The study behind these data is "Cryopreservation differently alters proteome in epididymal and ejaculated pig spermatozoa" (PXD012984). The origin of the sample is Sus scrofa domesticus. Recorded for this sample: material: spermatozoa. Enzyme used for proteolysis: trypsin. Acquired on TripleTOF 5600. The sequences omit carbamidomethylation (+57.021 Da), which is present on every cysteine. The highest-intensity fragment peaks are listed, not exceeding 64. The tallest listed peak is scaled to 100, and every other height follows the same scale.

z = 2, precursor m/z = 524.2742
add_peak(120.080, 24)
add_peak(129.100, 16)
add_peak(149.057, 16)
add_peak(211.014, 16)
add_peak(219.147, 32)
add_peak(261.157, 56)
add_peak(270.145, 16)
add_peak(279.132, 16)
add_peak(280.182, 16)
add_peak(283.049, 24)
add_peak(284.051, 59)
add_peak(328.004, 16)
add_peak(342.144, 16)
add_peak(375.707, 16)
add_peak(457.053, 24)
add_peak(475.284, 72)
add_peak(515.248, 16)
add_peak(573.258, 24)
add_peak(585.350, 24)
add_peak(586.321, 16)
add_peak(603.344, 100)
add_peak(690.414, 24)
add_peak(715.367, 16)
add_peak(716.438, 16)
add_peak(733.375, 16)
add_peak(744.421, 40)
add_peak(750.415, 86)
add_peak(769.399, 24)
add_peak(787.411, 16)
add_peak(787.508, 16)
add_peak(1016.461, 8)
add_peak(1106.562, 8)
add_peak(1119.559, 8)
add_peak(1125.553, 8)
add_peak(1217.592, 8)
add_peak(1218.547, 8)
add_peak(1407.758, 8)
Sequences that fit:
#1 (-17.03)-QSVFQTLNK (leaning)
Peak assignments: 120.080 = imm. F, 129.100 = y1-H2O, 261.157 = y2, 270.145 = a3, 375.707 = y6 2+, 475.284 = y4, 573.258 = b5, 586.321 = y5-NH3, 603.344 = y5, 733.375 = y6-NH3, 750.415 = y6, 769.399 = b7-H2O, 787.411 = b7